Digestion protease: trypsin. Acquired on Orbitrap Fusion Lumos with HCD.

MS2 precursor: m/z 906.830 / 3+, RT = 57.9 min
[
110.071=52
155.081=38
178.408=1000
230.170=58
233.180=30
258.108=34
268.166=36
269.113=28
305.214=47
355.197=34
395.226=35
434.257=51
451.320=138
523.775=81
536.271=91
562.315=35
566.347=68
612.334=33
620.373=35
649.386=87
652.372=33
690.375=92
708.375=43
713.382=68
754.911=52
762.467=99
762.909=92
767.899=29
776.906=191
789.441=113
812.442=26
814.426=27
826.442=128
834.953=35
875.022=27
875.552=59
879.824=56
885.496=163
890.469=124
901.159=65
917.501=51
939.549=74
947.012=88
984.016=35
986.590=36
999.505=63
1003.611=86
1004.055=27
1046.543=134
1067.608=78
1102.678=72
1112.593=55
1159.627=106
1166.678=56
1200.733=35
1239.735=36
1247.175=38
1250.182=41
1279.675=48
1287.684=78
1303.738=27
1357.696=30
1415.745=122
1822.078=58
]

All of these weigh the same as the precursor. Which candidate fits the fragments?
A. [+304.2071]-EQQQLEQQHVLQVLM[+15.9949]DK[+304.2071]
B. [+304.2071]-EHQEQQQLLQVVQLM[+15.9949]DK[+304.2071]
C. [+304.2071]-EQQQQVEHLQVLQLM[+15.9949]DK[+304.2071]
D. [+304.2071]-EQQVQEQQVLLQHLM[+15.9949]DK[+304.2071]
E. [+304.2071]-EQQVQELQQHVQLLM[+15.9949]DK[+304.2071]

Pick E, [+304.2071]-EQQVQELQQHVQLLM[+15.9949]DK[+304.2071]. b and y ions matched to peaks: 9 for A, 5 for B, 11 for C, 10 for D and 21 for E.

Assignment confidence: 99%
Annotated peaks: 110.071 (imm H); 305.214 (intact tag); 434.257 (b1); 451.320 (y1); 562.315 (b2); 566.347 (y2); 620.373 (y8-CH4SO^2+); 649.386 (y3-CH4SO); 652.372 (y8^2+); 690.375 (b3); 713.382 (y3); 762.467 (y4-CH4SO); 767.899 (b10-H2O^2+); 776.906 (b10^2+); 789.441 (b4); 826.442 (b11^2+); 875.552 (y5-CH4SO); 885.496 (precursor-CH4SO^3+); 890.469 (b12^2+); 901.159 (precursor-NH3^3+); 917.501 (b5); 939.549 (y5); 947.012 (b13^2+); 1003.611 (y6-CH4SO); 1046.543 (b6); 1067.608 (y6); 1102.678 (y7-CH4SO); 1159.627 (b7); 1166.678 (y7); 1239.735 (y8-CH4SO); 1287.684 (b8); 1303.738 (y8); 1415.745 (b9)